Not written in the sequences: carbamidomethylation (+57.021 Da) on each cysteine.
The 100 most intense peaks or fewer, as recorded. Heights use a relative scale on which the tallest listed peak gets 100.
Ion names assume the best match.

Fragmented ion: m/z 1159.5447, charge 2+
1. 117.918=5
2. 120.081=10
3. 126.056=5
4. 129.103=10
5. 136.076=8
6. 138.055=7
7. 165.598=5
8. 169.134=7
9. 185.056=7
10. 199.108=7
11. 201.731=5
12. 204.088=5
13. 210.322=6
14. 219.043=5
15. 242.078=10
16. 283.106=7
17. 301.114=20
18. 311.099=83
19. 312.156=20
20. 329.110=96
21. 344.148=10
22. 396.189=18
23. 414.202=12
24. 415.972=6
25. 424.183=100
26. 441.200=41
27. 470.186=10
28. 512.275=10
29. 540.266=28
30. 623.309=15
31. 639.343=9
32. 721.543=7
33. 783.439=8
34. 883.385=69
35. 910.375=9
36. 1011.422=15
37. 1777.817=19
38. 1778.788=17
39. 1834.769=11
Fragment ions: immonium F = 120.081, y1-H2O+ = 129.103, b2+ = 185.056, b3+ = 242.078, a4+ = 301.114, b4-H2O+ = 311.099, internal-PVD = 312.156, b4+ = 329.110, internal-VDE = 344.148, b5-H2O+ = 424.183, internal-PVDE = 441.200, internal-PVDEV = 540.266, y5+ = 623.309, y8+ = 910.375, y9+ = 1011.422, y16+ = 1777.817
Likeliest peptide: SN[Ammonia-loss]GSLVPVDEVVQTGDDAFEEK
Est. probability: 40%

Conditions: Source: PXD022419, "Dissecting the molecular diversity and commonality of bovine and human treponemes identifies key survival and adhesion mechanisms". The sample: organism: Treponema sp. T19; material: cell pellet. Cleavage enzyme: trypsin. The mass spectrometer used for acquisition was Q Exactive.